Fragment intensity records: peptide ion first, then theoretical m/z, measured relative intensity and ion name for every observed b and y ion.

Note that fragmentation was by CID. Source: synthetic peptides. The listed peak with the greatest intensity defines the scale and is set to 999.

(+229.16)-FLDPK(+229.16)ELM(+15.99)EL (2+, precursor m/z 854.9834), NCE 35
377.239 = 50 = b1+; 490.323 = 60 = b2+; 530.334 = 20 = b5++; 594.855 = 100 = b6++
605.350 = 999 = b3+; 651.397 = 100 = b7++; 724.915 = 80 = b8++; 789.436 = 80 = b9++
1104.617 = 599 = y7+; 1219.644 = 30 = y8+; 1332.728 = 20 = y9+

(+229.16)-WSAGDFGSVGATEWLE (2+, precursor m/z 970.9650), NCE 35
416.250 = 111 = b1+; 447.224 = 111 = y3+; 503.282 = 55 = b2+; 574.319 = 83 = b3+
576.266 = 28 = y4+; 631.340 = 55 = b4+; 677.314 = 111 = y5+; 746.367 = 999 = b5+
748.351 = 83 = y6+; 805.373 = 610 = y7+; 893.435 = 277 = b6+; 904.441 = 166 = y8+
950.457 = 222 = b7+; 991.473 = 83 = y9+; 1037.489 = 166 = b8+; 1048.495 = 166 = y10+
1136.557 = 999 = b9+; 1193.579 = 83 = b10+; 1195.563 = 83 = y11+; 1264.616 = 250 = b11+
1365.664 = 83 = b12+; 1367.611 = 83 = y13+; 1438.649 = 55 = y14+; 1494.706 = 333 = b13+
1525.681 = 139 = y15+; 1680.786 = 55 = b14+

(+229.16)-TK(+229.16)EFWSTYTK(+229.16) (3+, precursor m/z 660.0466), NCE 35
320.697 = 10 = y3++; 331.218 = 100 = b1+; 344.742 = 80 = b2++; 376.276 = 330 = y1+
409.263 = 679 = b3++; 477.323 = 689 = y2+; 482.797 = 999 = b4++; 575.837 = 689 = b5++
619.353 = 569 = b6++; 640.387 = 629 = y3+; 645.832 = 500 = y8++; 669.877 = 480 = b7++
688.476 = 20 = b2+; 741.434 = 529 = y4+; 751.408 = 400 = b8++; 801.932 = 280 = b9++
817.518 = 80 = b3+; 824.461 = 180 = y9++; 828.466 = 809 = y5+; 964.587 = 110 = b4+
1014.546 = 250 = y6+; 1150.666 = 60 = b5+; 1161.614 = 170 = y7+; 1237.698 = 30 = b6+
1290.657 = 30 = y8+; 1338.746 = 10 = b7+; 1501.809 = 10 = b8+

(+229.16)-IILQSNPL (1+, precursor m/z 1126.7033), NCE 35
343.198 = 50 = y3+; 456.338 = 160 = b2+; 569.422 = 190 = b3+; 671.372 = 10 = y6+
697.481 = 320 = b4+; 784.456 = 260 = y7+; 898.556 = 999 = b6+; 995.609 = 80 = b7+

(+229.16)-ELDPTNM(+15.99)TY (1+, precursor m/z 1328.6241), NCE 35
472.297 = 50 = b2+; 587.324 = 999 = b3+; 742.308 = 160 = y6+; 785.424 = 50 = b5+
857.335 = 20 = y7+; 899.467 = 160 = b6+; 970.419 = 30 = y8+; 1046.503 = 110 = b7+
1147.550 = 140 = b8+

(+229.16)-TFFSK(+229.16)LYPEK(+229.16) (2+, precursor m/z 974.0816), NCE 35
331.218 = 40 = b1+; 376.276 = 250 = y1+; 478.286 = 70 = b2+; 505.318 = 50 = y2+
535.326 = 30 = b5++; 591.868 = 60 = b6++; 602.371 = 849 = y3+; 625.355 = 80 = b3+
661.908 = 80 = y7++; 673.400 = 120 = b7++; 712.387 = 60 = b4+; 721.926 = 20 = b8++
735.442 = 90 = y8++; 765.434 = 310 = y4+; 786.447 = 150 = b9++; 808.976 = 180 = y9++
878.518 = 250 = y5+; 1069.645 = 260 = b5+; 1182.729 = 430 = b6+; 1235.776 = 60 = y6+
1322.808 = 150 = y7+; 1345.792 = 999 = b7+; 1442.845 = 10 = b8+; 1469.877 = 70 = y8+
1571.887 = 250 = b9+; 1616.945 = 50 = y9+

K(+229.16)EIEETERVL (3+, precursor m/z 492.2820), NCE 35
231.170 = 30 = y2+; 300.700 = 40 = b3++; 309.184 = 20 = y5++; 365.221 = 170 = b4++
373.706 = 60 = y6++; 387.271 = 40 = y3+; 429.742 = 220 = b5++; 438.227 = 70 = y7++
480.266 = 360 = b6++; 487.308 = 140 = b2+; 516.314 = 100 = y4+; 544.787 = 50 = b7++
600.392 = 140 = b3+; 617.362 = 120 = y5+; 622.838 = 260 = b8++; 672.372 = 999 = b9++
729.434 = 100 = b4+; 746.404 = 70 = y6+; 858.477 = 20 = b5+; 875.447 = 20 = y7+

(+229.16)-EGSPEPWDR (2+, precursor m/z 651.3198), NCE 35
290.146 = 10 = y2+; 359.213 = 100 = b1+; 400.190 = 20 = y6++; 416.234 = 70 = b2+
476.225 = 20 = y3+; 503.266 = 230 = b3+; 573.278 = 859 = y4+; 600.319 = 40 = b4+
702.321 = 60 = y5+; 729.362 = 999 = b5+; 799.373 = 140 = y6+; 826.414 = 10 = b6+
886.405 = 40 = y7+; 943.427 = 150 = y8+; 1012.494 = 50 = b7+; 1127.521 = 360 = b8+

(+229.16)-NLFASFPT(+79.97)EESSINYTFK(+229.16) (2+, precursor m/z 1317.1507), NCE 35
376.276 = 111 = y1+; 457.297 = 222 = b2+; 523.344 = 139 = y2+; 604.366 = 500 = b3+
624.392 = 166 = y3+; 659.348 = 55 = y9++; 675.403 = 582 = b4+; 762.435 = 555 = b5+
787.455 = 166 = y4+; 814.376 = 83 = y11++; 862.903 = 55 = y12++; 901.498 = 388 = y5+
909.503 = 999 = b6+; 936.437 = 55 = y13++; 979.953 = 388 = y14++; 1006.556 = 55 = b7+
1014.582 = 194 = y6+; 1015.471 = 194 = y15++; 1089.006 = 333 = y16++; 1101.614 = 388 = y7+
1145.548 = 139 = y17++; 1187.570 = 139 = b8+; 1188.646 = 555 = y8+; 1317.689 = 749 = y9+
1445.655 = 139 = b10+; 1446.731 = 500 = y10+; 1627.745 = 638 = y11+; 1724.798 = 250 = y12+
1871.867 = 55 = y13+; 1958.899 = 55 = y14+

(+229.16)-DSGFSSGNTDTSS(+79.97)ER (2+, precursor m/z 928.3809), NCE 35
304.162 = 100 = y2+; 345.197 = 200 = b1+; 432.229 = 50 = b2+; 438.161 = 40 = y7++
471.160 = 50 = y3+; 489.251 = 80 = b3+; 495.182 = 40 = y8++; 523.693 = 30 = y9++
558.192 = 50 = y4+; 567.209 = 30 = y10++; 610.725 = 80 = y11++; 636.319 = 140 = b4+
659.240 = 250 = y5+; 684.259 = 100 = y12++; 723.351 = 130 = b5+; 756.286 = 120 = y14++
774.267 = 130 = y6+; 810.383 = 160 = b6+; 867.405 = 260 = b7+; 875.314 = 679 = y7+
981.448 = 120 = b8+; 989.357 = 40 = y8+; 1046.379 = 50 = y9+; 1082.495 = 100 = b9+
1133.411 = 100 = y10+; 1197.522 = 999 = b10+; 1220.443 = 40 = y11+; 1298.570 = 140 = b11+
1367.511 = 70 = y12+; 1385.602 = 40 = b12+; 1424.533 = 40 = y13+; 1511.565 = 120 = y14+
1681.643 = 90 = b14+

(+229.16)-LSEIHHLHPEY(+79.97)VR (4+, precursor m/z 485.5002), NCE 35
175.119 = 20 = y1+; 274.187 = 10 = y2+; 323.633 = 20 = y4++; 343.254 = 30 = b1+
353.876 = 40 = b7+++; 372.160 = 999 = y5++; 377.510 = 40 = y8+++; 399.563 = 40 = b8+++
405.240 = 80 = b5++; 423.196 = 190 = y9+++; 430.286 = 30 = b2+; 431.914 = 30 = b9+++
440.689 = 80 = y6++; 460.891 = 559 = y10+++; 473.769 = 220 = b6++; 474.928 = 70 = b10+++
497.231 = 50 = y7++; 517.217 = 120 = y3+; 530.311 = 200 = b7++; 555.938 = 40 = b11+++
559.329 = 300 = b3+; 565.761 = 190 = y8++; 588.961 = 40 = b12+++; 598.841 = 599 = b8++
634.290 = 120 = y9++; 646.260 = 60 = y4+; 647.367 = 50 = b9++; 672.413 = 130 = b4+
743.312 = 110 = y5+; 809.472 = 50 = b5+; 880.371 = 20 = y6+; 946.531 = 10 = b6+
1059.615 = 20 = b7+

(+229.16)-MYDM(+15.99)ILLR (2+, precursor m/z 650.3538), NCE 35
288.203 = 30 = y2+; 361.211 = 80 = b1+; 401.287 = 20 = y3+; 514.371 = 30 = y4+
524.274 = 50 = b2+; 639.301 = 999 = b3+; 661.407 = 470 = y5+; 776.433 = 30 = y6+
786.336 = 80 = b4+; 899.420 = 120 = b5+; 939.497 = 110 = y7+; 1012.505 = 120 = b6+
1125.589 = 180 = b7+

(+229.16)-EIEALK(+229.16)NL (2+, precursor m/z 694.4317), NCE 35
358.747 = 20 = y4++; 359.213 = 330 = b1+; 472.297 = 200 = b2+; 515.329 = 10 = y7++
571.863 = 999 = b6++; 601.339 = 400 = b3+; 603.403 = 240 = y3+; 628.884 = 859 = b7++
672.377 = 350 = b4+; 716.487 = 140 = y4+; 785.461 = 190 = b5+; 787.524 = 380 = y5+
916.567 = 320 = y6+; 1029.651 = 330 = y7+; 1142.719 = 20 = b6+

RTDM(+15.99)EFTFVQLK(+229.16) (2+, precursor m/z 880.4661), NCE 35
373.183 = 20 = b3+; 376.276 = 759 = y1+; 398.668 = 20 = b6++; 489.360 = 270 = y2+
520.218 = 30 = b4+; 556.339 = 10 = y7++; 572.261 = 40 = b9++; 617.418 = 30 = y3+
620.861 = 999 = y8++; 636.290 = 60 = b10++; 649.261 = 20 = b5+; 692.832 = 200 = b11++
694.378 = 210 = y9++; 716.487 = 60 = y4+; 751.892 = 300 = y10++; 796.329 = 100 = b6+
802.416 = 260 = y11++; 863.555 = 220 = y5+; 897.377 = 100 = b7+; 1044.446 = 40 = b8+
1111.671 = 30 = y7+; 1143.514 = 30 = b9+; 1271.573 = 230 = b10+; 1384.657 = 220 = b11+
1603.824 = 430 = y11+